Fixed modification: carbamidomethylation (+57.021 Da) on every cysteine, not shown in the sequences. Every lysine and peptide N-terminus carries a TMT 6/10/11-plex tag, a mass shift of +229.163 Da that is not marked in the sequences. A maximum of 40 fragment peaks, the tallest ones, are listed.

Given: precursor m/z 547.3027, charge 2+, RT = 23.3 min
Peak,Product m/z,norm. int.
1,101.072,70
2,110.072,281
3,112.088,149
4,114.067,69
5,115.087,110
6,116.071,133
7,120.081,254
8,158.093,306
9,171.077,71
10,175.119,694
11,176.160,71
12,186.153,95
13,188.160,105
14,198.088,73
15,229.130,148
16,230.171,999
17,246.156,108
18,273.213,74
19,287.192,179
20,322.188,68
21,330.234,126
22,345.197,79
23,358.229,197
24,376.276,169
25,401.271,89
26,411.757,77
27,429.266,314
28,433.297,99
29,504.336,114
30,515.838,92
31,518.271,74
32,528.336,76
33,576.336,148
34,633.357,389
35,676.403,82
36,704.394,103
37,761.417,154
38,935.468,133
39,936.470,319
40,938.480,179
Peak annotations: y1 +R 175.119, y2 +A 246.156, y6 518.271, b1 +G 287.192, b2 +A 358.229, b3 +A 429.266, b4 +F 576.336, b5 +G 633.357, b6 +A 704.394, b7 +G 761.417, y1-NH3 158.093, y2-NH3 229.130, a2 330.234, a3 401.271, a6 676.403, R-NH3 immonium 112.088, F immonium 120.081, intact tag 230.171
Suggested sequence: GAAFGAGSAR
Est. probability: 0.99
Other contenders: none in contention
PTMs: only the fixed ones
Error: +2.7 ppm
Bond coverage: 9 of 9
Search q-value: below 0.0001
Source protein: WAS/WASL-interacting protein family member 1 (Wipf1, Q8K1I7)

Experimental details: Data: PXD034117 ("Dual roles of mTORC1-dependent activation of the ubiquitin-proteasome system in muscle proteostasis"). The sample is from Mus musculus. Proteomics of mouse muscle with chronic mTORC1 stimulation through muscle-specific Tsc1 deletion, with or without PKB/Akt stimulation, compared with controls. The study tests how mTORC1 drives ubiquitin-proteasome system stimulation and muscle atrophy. Conditions of this sample: material: skeletal muscle. The proteins had been digested by trypsin. Mass spectrometer used: Q Exactive HF.